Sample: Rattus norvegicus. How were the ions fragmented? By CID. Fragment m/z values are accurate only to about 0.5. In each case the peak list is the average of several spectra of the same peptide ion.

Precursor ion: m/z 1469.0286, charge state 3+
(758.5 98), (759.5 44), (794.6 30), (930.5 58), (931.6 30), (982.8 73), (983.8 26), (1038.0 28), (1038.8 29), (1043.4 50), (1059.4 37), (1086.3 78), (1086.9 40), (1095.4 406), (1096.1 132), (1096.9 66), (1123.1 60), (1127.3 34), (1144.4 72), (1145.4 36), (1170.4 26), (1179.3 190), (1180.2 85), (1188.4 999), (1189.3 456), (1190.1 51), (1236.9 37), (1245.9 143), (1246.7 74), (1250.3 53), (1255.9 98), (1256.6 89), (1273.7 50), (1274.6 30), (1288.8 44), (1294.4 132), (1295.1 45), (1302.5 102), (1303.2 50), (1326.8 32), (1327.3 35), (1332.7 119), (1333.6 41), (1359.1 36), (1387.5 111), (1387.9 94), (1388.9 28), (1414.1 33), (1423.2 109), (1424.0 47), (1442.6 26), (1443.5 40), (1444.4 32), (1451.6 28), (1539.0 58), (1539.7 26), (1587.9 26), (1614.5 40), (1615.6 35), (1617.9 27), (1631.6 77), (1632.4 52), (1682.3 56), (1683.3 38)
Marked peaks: 1188.4 = y21²⁺, 1095.4 = y20²⁺, 1179.3 = y21-H2O²⁺, 1245.9 = y22²⁺, 1332.7 = y36³⁺, 1387.5 = y25²⁺, 1423.2 = y26²⁺, 1302.5 = y23²⁺, 758.5 = y6, 1255.9 = y34³⁺, 1256.6 = y11-NH3, 1144.4 = b10, 930.5 = y8, 1539.0 = y28²⁺, 1043.4 = b9, 1273.7 = y11, 759.5 = y6+i, 1443.5 = b13-NH3, 1145.4 = b10+i, 1444.4 = b13-NH3+i, 931.6 = y8+i, 1274.6 = y11+i, 1587.9 = y14, 1442.6 = b13-H2O
Sequence: Q[Gln->pyro-Glu]AIDDDC[Carbamidomethyl]NQTGQMTAGLLDWPQGTFASQVTLEGDKVKVER
Probability: 90%
Calculated monoisotopic mass: 4404.0638 Da
Explained intensity: 56%
Bonds covered: 15 of 39
From protein: Electron transfer flavoprotein subunit beta (Etfb, Q68FU3)
Residues: 125-164
Taxon: Rattus norvegicus
Residues whose order the peaks leave open: Q1-D4, C7-Q9, G11-Q12, M13-T14, G16-L17, P21-A26, S27-V29, T30-E32, G33-D34, K35-R40